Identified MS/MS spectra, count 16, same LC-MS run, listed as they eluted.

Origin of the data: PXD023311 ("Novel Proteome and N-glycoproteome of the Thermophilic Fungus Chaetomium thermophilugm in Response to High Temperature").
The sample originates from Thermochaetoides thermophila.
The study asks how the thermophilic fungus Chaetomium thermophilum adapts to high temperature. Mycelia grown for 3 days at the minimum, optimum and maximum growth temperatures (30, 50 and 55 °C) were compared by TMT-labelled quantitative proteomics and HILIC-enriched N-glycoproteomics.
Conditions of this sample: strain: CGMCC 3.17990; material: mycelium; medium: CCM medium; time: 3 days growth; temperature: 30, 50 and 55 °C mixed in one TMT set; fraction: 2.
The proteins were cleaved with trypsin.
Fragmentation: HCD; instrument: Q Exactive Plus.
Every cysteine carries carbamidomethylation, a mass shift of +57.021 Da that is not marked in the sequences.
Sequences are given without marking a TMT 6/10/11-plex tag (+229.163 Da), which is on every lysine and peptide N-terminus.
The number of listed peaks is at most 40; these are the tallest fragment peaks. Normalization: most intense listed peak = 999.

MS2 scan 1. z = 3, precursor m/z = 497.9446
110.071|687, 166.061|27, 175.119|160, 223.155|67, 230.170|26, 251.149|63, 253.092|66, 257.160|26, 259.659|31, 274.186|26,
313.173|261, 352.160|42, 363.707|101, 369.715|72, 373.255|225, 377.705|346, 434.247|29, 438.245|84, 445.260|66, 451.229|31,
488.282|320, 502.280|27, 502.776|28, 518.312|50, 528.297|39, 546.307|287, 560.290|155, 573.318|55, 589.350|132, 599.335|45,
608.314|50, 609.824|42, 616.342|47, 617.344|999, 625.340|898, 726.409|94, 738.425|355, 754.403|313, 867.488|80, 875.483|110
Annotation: 110.07 immonium H; 175.12 y(1); 223.16 int HI-28; 230.17 whole tag; 251.15 int HI; 253.09 int HD; 257.16 y(2)-17; 274.19 y(2); 313.17 y(5)(2+); 352.16 int HDV; 369.72 y(6)(2+); 373.26 y(3); 377.71 b(5)(2+); 434.25 b(6)(2+); 438.25 y(7)(2+); 445.26 b(2); 451.23 int HDVV; 488.28 y(4); 502.78 b(7)(2+); 518.31 a(3); 528.30 b(3)-18; 546.31 b(3); 560.29 b(8)(2+); 589.35 a(4); 599.34 b(4)-18; 608.31 y(5)-17; 609.82 b(9)(2+); 617.34 b(4); 625.34 y(5); 726.41 a(5); 738.43 y(6); 754.40 b(5); 867.49 b(6); 875.48 y(7)
Hits:
  TNTAHIHDVVR (prob. 0.99)
Modified residues: only the fixed ones; Formula: C61[13C]4H107N20[15N]O19; Explained intensity: 96%; Organism: Chaetomium thermophilum

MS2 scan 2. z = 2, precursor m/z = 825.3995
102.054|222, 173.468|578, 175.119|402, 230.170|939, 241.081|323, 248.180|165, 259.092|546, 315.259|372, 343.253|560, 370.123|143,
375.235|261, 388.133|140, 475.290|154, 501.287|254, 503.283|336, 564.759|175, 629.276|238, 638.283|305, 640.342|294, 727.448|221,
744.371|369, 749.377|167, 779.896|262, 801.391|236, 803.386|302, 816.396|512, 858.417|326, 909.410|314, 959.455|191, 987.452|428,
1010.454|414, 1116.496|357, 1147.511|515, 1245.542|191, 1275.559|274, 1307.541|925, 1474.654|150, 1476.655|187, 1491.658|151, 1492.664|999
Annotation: 102.05 immonium E; 175.12 y(1); 230.17 whole tag; 315.26 a(1); 343.25 b(1); 375.24 y(3); 475.29 a(2); 503.28 b(2); 564.76 b(8)-18(2+); 629.28 b(9)-18(2+); 638.28 b(9)(2+); 640.34 b(3); 749.38 y(7); 816.40 parent-18(2+); 909.41 y(8); 1010.45 y(9); 1147.51 y(10); 1275.56 b(9); 1307.54 y(11)
Hits:
  ICHTCGSTELSR (prob. 0.99)
Modified residues: only the fixed ones; Formula: C63[13C]4H113N20[15N]O23S2; Explained intensity: 53%; Organism: Chaetomium thermophilum

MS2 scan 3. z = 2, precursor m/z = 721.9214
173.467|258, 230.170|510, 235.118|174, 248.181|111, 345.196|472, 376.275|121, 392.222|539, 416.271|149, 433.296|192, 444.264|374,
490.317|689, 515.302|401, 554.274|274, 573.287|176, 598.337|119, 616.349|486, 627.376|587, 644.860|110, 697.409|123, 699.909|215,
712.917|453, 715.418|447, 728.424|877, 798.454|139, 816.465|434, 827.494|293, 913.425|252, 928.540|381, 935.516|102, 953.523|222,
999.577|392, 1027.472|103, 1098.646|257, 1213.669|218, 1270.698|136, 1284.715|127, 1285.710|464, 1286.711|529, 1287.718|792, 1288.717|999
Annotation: 230.17 whole tag; 345.20 b(1); 376.28 y(1); 416.27 a(2); 433.30 y(2); 444.26 b(2); 490.32 y(3); 515.30 b(3); 598.34 b(4)-18; 616.35 b(4); 627.38 y(4); 697.41 b(5)-18; 712.92 parent-18(2+); 715.42 b(5); 728.42 y(5); 798.45 b(6)-18; 816.47 b(6); 827.49 y(6); 928.54 y(7); 935.52 b(7)-18; 953.52 b(7); 999.58 y(8); 1098.65 y(9)
Hits:
  DVATVTHGGK (prob. 0.99)
Modified residues: only the fixed ones; Formula: C57[13C]8H109N15[15N]2O19; Explained intensity: 60%; Organism: Chaetomium thermophilum

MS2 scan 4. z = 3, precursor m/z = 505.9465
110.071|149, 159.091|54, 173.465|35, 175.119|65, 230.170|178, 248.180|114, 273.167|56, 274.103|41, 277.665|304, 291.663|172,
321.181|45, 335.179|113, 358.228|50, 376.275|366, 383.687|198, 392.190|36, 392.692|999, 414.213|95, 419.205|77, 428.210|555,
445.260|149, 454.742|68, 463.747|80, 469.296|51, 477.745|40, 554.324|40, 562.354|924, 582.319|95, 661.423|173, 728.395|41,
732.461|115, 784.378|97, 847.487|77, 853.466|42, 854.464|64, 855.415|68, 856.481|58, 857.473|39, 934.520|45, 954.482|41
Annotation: 110.07 immonium H; 159.09 immonium W; 230.17 whole tag; 273.17 y(2)-17(2+); 274.10 int SDA; 291.66 b(3)(2+); 335.18 b(4)(2+); 358.23 b(1); 376.28 y(1); 383.69 b(5)-18(2+); 392.69 b(5)(2+); 419.21 b(6)-18(2+); 428.21 b(6)(2+); 445.26 b(2); 477.75 b(7)(2+); 554.32 a(3); 562.35 y(2); 582.32 b(3); 661.42 y(3); 732.46 y(4); 784.38 b(5); 847.49 y(5); 855.42 b(6); 934.52 y(6); 954.48 b(7)
Hits:
  QSHSDAVWK (prob. 0.99)
Modified residues: only the fixed ones; Formula: C62[13C]8H108N16[15N]2O19; Explained intensity: 81%; Organism: Chaetomium thermophilum

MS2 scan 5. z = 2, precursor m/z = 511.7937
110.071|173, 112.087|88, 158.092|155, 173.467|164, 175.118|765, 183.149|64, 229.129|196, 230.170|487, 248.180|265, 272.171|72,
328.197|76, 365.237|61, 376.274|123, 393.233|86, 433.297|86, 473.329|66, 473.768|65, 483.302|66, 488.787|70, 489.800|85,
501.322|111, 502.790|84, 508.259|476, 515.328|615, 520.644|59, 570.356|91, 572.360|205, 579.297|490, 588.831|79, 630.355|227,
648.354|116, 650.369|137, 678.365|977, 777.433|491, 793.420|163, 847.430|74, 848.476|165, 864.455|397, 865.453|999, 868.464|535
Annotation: 112.09 immonium R-17; 158.09 y(1)-17; 175.12 y(1); 229.13 y(2)-17; 230.17 whole tag; 328.20 y(3)-17; 365.24 a(1); 393.23 b(1); 502.79 parent-18(2+); 508.26 b(2); 515.33 y(5); 579.30 b(3); 630.36 y(6); 650.37 a(4); 678.37 b(4); 777.43 b(5); 848.48 b(6)
Hits:
  YDAVVAR (prob. 0.99)
Modified residues: only the fixed ones; Formula: C43[13C]4H76N11[15N]O13; Explained intensity: 57%; Organism: Chaetomium thermophilum

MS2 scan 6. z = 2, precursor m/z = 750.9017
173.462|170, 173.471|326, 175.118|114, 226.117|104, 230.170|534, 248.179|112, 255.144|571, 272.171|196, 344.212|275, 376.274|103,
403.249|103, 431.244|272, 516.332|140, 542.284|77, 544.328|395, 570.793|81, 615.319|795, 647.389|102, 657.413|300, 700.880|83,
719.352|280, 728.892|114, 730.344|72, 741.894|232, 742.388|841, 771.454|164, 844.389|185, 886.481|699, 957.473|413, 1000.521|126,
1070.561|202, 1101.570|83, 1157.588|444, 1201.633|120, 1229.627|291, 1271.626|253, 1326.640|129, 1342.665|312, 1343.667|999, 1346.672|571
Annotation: 175.12 y(1); 226.12 int GAP; 230.17 whole tag; 255.14 y(2)-17; 272.17 y(2); 344.21 b(1); 403.25 a(2); 431.24 b(2); 516.33 a(3); 544.33 b(3); 615.32 y(6); 657.41 b(4); 730.34 y(7); 741.89 parent-18(2+); 742.39 parent-17(2+); 771.45 b(5); 844.39 y(8); 886.48 b(6); 957.47 y(9); 1000.52 b(7); 1070.56 y(10); 1101.57 b(8); 1157.59 y(11); 1201.63 a(10); 1229.63 b(10)
Hits:
  NSILNDNTGAPR (prob. 0.99)
Modified residues: only the fixed ones; Formula: C59[13C]4H106N19[15N]O22; Explained intensity: 67%; Organism: Chaetomium thermophilum

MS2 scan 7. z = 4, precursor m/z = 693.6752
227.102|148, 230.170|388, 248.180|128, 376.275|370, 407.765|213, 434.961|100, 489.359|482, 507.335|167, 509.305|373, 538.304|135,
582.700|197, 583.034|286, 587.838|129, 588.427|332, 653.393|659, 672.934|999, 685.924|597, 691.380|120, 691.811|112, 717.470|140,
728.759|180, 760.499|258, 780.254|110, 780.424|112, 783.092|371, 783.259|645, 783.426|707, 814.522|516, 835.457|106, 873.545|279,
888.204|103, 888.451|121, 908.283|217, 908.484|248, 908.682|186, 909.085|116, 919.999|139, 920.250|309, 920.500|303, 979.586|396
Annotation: 230.17 whole tag; 376.28 y(1); 407.77 y(5)(2+); 489.36 y(2); 507.34 b(7)(3+); 582.70 b(9)(3+); 583.03 b(9)(3+) iso1; 588.43 y(3); 653.39 b(11)(3+); 691.38 y(10)(2+); 717.47 y(4); 728.76 b(13)(3+); 760.50 b(7)(2+); 814.52 y(5); 873.55 b(9)(2+); 979.59 b(11)(2+)
Hits:
  IKPHKVEPEPDPEVLK (prob. 0.99)
Modified residues: only the fixed ones; Formula: C117[13C]16H219N25[15N]4O33; Explained intensity: 43%; Organism: Chaetomium thermophilum

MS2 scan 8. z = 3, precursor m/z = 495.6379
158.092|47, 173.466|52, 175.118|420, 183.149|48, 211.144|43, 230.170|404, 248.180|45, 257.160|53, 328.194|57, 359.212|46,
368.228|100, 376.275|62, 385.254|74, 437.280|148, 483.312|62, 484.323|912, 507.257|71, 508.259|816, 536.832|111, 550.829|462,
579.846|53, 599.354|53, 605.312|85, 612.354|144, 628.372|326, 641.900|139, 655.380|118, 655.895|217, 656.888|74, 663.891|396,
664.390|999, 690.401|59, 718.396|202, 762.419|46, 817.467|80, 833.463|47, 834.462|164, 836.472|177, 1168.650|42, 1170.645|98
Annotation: 158.09 y(1)-17; 175.12 y(1); 230.17 whole tag; 368.23 y(3)-17; 385.25 y(3); 437.28 y(5)(2+); 483.31 b(3); 550.83 b(6)(2+); 579.85 y(8)(2+); 599.35 b(7)(2+); 612.35 b(4); 655.90 b(8)(2+)
Hits:
  PGVEMKPLR (prob. 0.99)
Modified residues: only the fixed ones; Formula: C61[13C]8H119N15[15N]2O16S; Explained intensity: 29%; Organism: Chaetomium thermophilum

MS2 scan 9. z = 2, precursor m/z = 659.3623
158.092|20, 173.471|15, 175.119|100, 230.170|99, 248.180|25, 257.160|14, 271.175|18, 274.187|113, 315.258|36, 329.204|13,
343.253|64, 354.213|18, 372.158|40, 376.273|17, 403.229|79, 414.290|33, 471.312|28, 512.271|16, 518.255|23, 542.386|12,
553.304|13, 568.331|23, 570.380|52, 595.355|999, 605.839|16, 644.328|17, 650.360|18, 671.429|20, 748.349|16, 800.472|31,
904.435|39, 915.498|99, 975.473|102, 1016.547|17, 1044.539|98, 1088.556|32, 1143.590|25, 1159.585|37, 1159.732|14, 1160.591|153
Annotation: 158.09 y(1)-17; 175.12 y(1); 230.17 whole tag; 257.16 y(2)-17; 274.19 y(2); 315.26 a(1); 343.25 b(1); 403.23 y(3); 414.29 b(2); 471.31 b(3); 518.26 y(4); 542.39 a(4); 570.38 b(4); 650.36 parent-18(2+); 671.43 b(5); 748.35 y(6); 800.47 b(6); 904.44 y(8); 915.50 b(7); 975.47 y(9); 1016.55 a(8); 1044.54 b(8)
Hits:
  LAGVTEDEVR (prob. 0.99)
Modified residues: only the fixed ones; Formula: C53[13C]4H97N14[15N]O20; Explained intensity: 43%; Organism: Chaetomium thermophilum

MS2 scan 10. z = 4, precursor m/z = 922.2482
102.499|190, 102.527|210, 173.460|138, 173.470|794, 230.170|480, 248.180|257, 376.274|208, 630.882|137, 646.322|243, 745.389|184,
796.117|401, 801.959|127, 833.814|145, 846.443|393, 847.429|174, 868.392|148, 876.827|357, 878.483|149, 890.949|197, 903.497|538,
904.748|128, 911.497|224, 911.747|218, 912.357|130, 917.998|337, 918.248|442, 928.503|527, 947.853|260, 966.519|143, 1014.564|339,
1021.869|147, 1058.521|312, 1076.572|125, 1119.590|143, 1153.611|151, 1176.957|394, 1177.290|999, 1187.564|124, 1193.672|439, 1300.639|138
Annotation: 230.17 whole tag; 376.27 y(1); 630.88 y(7)(2+); 646.32 b(4); 745.39 b(5); 796.12 y(16)(3+); 801.96 y(11)(2+); 833.81 y(17)(3+); 846.44 b(6); 876.83 y(18)(3+); 903.50 y(6); 918.00 parent-17(4+); 918.25 parent-17(4+) iso1; 928.50 b(20)(3+); 966.52 y(14)(2+); 1058.52 b(8); 1187.56 b(9); 1193.67 y(16)(2+); 1300.64 b(10)
Hits:
  TEADVTPDELPKAEEAAEAKPTEEAK (prob. 0.90)
Modified residues: only the fixed ones; Formula: C149[13C]16H269N33[15N]4O56; Explained intensity: 51%; Organism: Chaetomium thermophilum

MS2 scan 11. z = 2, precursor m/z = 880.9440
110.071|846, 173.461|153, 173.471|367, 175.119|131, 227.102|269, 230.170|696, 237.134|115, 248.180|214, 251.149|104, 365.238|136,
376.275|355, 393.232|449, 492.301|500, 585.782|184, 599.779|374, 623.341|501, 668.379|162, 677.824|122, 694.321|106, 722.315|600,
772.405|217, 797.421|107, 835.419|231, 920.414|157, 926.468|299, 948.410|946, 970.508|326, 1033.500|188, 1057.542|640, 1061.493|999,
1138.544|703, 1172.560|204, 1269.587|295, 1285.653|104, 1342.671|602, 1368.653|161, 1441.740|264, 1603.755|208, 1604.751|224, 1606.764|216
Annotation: 230.17 whole tag; 365.24 a(1); 376.28 y(1); 393.23 b(1); 492.30 b(2); 623.34 b(3); 668.38 y(3); 797.42 y(4); 835.42 b(5); 926.47 y(5); 1138.54 y(7); 1269.59 y(8); 1368.65 y(9)
Hits:
  YVMPDEEYEK (prob. 0.99)
Modified residues: only the fixed ones; Formula: C74[13C]8H123N13[15N]2O25S; Explained intensity: 34%; Organism: Chaetomium thermophilum

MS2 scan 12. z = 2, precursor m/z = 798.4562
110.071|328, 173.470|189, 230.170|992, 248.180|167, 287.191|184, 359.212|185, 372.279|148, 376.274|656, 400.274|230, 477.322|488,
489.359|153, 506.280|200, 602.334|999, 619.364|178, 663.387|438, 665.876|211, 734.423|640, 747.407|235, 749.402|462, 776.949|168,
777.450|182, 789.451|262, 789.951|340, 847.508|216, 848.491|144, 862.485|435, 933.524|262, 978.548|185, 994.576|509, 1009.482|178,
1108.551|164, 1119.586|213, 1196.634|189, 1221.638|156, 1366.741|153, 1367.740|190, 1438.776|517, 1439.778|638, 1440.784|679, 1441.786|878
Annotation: 230.17 whole tag; 287.19 b(1); 372.28 a(2); 376.27 y(1); 400.27 b(2); 477.32 y(2); 602.33 b(4); 663.39 y(4); 734.42 y(5); 749.40 b(5); 789.45 parent-18(2+); 789.95 parent-18(2+) iso1; 847.51 y(6); 862.49 b(6); 933.52 b(7); 994.58 y(7); 1119.59 b(9); 1196.63 y(9)
Hits:
  GLSDFIAGETK (prob. 0.99)
Modified residues: only the fixed ones; Formula: C66[13C]8H120N14[15N]2O22; Explained intensity: 56%; Organism: Chaetomium thermophilum

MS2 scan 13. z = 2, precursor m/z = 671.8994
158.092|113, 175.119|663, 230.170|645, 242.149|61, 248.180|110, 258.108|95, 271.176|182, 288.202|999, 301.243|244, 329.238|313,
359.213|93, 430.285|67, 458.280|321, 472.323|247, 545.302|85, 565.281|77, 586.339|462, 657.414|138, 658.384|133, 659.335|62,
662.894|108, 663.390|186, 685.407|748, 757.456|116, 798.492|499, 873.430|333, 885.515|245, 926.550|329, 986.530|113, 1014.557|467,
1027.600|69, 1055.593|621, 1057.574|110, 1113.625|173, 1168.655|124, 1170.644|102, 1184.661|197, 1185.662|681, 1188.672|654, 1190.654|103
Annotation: 158.09 y(1)-17; 175.12 y(1); 230.17 whole tag; 242.15 int LQ; 258.11 int EQ; 271.18 y(2)-17; 288.20 y(2); 301.24 a(1); 329.24 b(1); 430.29 a(2); 458.28 b(2); 545.30 y(4); 586.34 b(3); 657.41 a(4); 658.38 y(5); 662.89 parent-18(2+); 663.39 parent-17(2+); 685.41 b(4); 757.46 y(6); 798.49 b(5); 885.52 y(7); 926.55 b(6); 1014.56 y(8); 1027.60 a(7); 1055.59 b(7)
Hits:
  VEQVLQEIR (prob. 0.99)
Modified residues: only the fixed ones; Formula: C56[13C]4H104N15[15N]O18; Explained intensity: 71%; Organism: Chaetomium thermophilum

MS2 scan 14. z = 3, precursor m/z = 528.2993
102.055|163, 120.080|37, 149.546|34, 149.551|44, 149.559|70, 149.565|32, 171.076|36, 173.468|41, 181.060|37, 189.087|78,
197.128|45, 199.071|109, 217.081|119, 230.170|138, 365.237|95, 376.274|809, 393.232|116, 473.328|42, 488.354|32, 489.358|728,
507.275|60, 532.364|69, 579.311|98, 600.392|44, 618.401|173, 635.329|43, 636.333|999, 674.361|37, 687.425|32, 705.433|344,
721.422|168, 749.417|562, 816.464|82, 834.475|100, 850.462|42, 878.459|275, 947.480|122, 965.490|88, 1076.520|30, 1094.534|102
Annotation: 102.06 immonium E; 189.09 int ES-28; 199.07 int ES-18; 217.08 int ES; 230.17 whole tag; 365.24 a(1); 376.27 y(1); 393.23 b(1); 489.36 y(2); 579.31 b(2); 600.39 y(3)-18; 618.40 y(3); 636.33 b(3); 687.43 y(4)-18; 705.43 y(4); 721.42 a(4); 749.42 b(4); 816.46 y(5)-18; 834.48 y(5); 850.46 a(5); 878.46 b(5); 947.48 b(6)-18; 965.49 b(6); 1076.52 b(7)-18; 1094.53 b(7)
Hits:
  YWGIESELK (prob. 0.99)
Modified residues: only the fixed ones; Formula: C69[13C]8H117N13[15N]2O20; Explained intensity: 90%; Organism: Chaetomium thermophilum

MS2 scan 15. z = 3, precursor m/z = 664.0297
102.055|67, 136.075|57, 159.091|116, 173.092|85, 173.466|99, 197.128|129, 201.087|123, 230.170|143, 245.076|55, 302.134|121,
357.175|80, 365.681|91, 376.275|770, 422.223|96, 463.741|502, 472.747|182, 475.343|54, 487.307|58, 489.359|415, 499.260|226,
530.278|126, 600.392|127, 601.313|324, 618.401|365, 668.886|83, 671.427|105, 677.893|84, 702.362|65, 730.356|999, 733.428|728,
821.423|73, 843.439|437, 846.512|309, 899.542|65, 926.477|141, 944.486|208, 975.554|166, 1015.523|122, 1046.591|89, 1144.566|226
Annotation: 102.06 immonium E; 173.09 int TA; 201.09 int AE; 230.17 whole tag; 245.08 int DE; 302.13 int TAE; 376.28 y(1); 489.36 y(2); 530.28 b(3); 600.39 y(3)-18; 601.31 b(4); 618.40 y(3); 702.36 a(5); 730.36 b(5); 733.43 y(4); 843.44 b(6); 846.51 y(5); 926.48 b(7)-18; 944.49 b(7); 975.55 y(6); 1015.52 b(8); 1046.59 y(7); 1144.57 b(9)
Hits:
  DANAELTAELDELK (prob. 0.99)
Modified residues: only the fixed ones; Formula: C80[13C]8H146N18[15N]2O31; Explained intensity: 75%; Organism: Chaetomium thermophilum

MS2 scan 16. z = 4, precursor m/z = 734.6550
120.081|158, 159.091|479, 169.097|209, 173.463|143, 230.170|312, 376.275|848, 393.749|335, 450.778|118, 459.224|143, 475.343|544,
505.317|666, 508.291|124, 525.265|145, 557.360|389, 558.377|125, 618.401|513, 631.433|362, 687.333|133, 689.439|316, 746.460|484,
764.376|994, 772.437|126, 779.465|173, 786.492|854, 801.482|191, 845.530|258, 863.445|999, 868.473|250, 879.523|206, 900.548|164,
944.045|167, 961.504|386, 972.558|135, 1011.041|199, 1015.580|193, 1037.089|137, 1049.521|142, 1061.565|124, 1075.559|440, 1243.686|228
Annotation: 120.08 immonium F; 159.09 immonium W; 169.10 int PA; 230.17 whole tag; 376.28 y(1); 393.75 y(5)(2+); 505.32 y(2); 558.38 int TVK; 618.40 y(3); 689.44 y(4); 764.38 b(5); 779.47 y(10)(2+); 786.49 y(5); 863.45 b(6); 868.47 b(11)(2+); 879.52 y(12)(2+); 944.05 y(13)(2+); 961.50 b(13)(2+); 1011.04 b(14)(2+); 1037.09 y(14)(2+); 1049.52 b(7); 1075.56 b(15)(2+)
Hits:
  ASFNDVWETVKGEVEPAIEK (prob. 0.99)
Modified residues: only the fixed ones; Formula: C125[13C]12H214N27[15N]3O40; Explained intensity: 69%; Organism: Chaetomium thermophilum